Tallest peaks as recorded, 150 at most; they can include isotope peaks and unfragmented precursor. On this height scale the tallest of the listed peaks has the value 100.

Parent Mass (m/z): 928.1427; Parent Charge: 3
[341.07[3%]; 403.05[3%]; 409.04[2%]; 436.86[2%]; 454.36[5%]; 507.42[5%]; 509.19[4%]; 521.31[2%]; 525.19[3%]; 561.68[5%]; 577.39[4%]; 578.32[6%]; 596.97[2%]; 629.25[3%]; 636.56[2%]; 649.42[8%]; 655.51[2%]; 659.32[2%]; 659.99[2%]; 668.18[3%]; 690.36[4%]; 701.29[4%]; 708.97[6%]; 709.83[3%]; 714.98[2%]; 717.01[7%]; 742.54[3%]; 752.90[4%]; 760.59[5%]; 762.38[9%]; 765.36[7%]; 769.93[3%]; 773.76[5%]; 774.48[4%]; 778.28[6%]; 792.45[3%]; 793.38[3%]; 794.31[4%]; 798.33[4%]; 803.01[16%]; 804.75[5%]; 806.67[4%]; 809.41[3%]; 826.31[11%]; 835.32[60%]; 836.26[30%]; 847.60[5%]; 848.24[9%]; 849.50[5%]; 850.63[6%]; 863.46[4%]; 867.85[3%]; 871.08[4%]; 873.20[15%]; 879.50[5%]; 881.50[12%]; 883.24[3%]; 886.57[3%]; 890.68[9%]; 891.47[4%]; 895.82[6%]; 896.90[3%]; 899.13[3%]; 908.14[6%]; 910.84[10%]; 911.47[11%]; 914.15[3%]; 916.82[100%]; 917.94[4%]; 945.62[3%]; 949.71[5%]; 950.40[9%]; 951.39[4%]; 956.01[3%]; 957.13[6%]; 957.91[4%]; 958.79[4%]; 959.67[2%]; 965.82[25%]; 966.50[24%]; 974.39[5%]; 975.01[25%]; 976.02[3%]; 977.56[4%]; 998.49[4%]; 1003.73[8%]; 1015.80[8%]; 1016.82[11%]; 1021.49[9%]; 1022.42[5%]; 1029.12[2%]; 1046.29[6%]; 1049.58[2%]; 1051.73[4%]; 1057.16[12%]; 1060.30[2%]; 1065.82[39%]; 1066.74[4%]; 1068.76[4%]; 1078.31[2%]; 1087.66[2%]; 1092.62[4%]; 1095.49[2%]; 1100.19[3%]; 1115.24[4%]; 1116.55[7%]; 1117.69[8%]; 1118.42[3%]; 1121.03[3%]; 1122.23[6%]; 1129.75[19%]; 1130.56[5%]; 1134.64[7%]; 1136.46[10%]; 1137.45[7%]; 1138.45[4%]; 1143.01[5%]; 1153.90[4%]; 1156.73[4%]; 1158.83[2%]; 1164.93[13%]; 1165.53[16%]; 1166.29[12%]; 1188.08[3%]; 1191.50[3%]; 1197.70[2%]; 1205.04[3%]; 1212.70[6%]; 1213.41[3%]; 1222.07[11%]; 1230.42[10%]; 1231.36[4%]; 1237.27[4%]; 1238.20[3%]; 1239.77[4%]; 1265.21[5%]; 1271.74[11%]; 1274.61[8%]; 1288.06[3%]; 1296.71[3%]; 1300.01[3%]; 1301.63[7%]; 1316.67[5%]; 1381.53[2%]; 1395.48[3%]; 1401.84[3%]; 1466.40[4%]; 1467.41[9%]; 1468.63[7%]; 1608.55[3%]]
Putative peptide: QIVLAKVDQALHTQTDADPAEEYAR - 99%
Modifications: none | Monoisotopic mass: 2781.3933 Da | Matched intensity: 33% | Backbone bonds with an ion: 10 of 24 | Protein: Thimet oligopeptidase (THOP1, P52888) | Position in protein: 554-578 | Species: Homo sapiens | Order taken from the database: Q1-V3, D8-H12, T13-T15, P19-R25
Ion assignments: 454.36 (b4), 835.32 (y7), 836.26 (y7 13C), 881.50 (b16^2), 916.82 (b17^2), 950.40 (y8), 951.39 (y8 13C), 1015.80 (y18^2), 1021.49 (y9), 1022.42 (y9 13C), 1065.82 (y19^2), 1129.75 (y20^2), 1136.46 (y10), 1137.45 (y10 13C), 1165.53 (y21^2), 1222.07 (y22^2), 1316.67 (b12)

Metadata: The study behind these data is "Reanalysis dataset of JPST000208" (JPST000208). Organism of origin: Homo sapiens. Sample conditions: material: cultured cells; health: colorectal cancer; mixed cell lines: SW480 (non-metastatic) and SW620 (metastatic). Proteins were proteolysed with trypsin. The measurements were made on LTQ Orbitrap Velos. Fragment tolerance: 0.5 m/z.